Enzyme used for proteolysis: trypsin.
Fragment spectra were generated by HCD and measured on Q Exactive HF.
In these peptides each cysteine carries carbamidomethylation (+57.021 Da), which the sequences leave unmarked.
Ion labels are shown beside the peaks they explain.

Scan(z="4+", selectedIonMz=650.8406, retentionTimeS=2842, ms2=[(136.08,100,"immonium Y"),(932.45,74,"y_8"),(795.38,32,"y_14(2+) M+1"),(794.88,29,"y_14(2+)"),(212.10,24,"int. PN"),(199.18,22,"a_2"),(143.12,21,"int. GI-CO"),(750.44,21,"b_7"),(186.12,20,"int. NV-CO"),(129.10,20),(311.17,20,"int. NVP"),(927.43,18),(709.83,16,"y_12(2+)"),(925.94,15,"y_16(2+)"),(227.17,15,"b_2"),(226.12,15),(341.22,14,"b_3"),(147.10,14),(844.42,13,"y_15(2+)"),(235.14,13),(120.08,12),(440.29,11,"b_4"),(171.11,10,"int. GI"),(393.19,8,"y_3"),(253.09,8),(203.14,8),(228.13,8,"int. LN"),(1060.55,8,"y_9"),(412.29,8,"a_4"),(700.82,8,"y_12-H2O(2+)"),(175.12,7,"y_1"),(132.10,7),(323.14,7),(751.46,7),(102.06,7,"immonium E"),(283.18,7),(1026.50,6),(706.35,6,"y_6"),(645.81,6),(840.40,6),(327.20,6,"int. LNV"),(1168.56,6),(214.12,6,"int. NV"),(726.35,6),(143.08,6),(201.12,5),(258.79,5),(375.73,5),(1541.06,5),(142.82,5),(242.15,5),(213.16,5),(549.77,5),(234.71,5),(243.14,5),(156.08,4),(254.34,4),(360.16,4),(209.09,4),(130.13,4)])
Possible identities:
1. ILNVPNVYVGIEDNKPEAIESMR (confidence 0.99)
Calculated mass: 2599.3316 Da; Mass error: +0.7 ppm; Share of listed intensity explained: 69%; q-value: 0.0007; Observed mass: 2599.333 Da; Order taken from the database: P5-V7, G10-I11, E12-N14, P16-E17, A18-E20, S21-M22